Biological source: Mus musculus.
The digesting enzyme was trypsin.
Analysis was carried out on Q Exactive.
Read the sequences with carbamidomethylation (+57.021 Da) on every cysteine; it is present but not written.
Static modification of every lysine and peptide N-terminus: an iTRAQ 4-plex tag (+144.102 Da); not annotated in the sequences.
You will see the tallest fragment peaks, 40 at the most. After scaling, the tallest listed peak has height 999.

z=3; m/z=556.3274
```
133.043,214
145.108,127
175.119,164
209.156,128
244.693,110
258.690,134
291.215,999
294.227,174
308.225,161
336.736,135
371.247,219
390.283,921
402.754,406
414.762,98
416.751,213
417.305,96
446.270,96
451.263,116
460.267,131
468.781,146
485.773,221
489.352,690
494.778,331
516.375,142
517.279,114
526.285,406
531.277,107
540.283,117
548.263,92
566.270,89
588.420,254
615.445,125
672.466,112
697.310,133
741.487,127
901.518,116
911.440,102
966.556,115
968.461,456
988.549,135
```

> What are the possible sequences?
#1 KVVGCSCVVVK, probability 0.99

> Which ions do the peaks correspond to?
133.043 -> immonium C(cam); 145.108 -> whole tag; 209.156 -> b1++; 258.690 -> b2++; 291.215 -> y1+; 308.225 -> b3++; 336.736 -> b4++; 390.283 -> y2+; 416.751 -> b5++; 417.305 -> b1+; 451.263 -> b6-H2O++; 460.267 -> b6++; 489.352 -> y3+; 516.375 -> b2+; 531.277 -> b7-H2O++; 540.283 -> b7++; 588.420 -> y4+; 615.445 -> b3+; 672.466 -> b4+; 901.518 -> b6-H2O+

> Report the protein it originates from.
Small ribosomal subunit protein eS12 (Rps12, P63323), residues 102 to 112.

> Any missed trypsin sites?
Missed cleavage count: 1; located after K1.

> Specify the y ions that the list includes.
y1, y2, y3 and y4.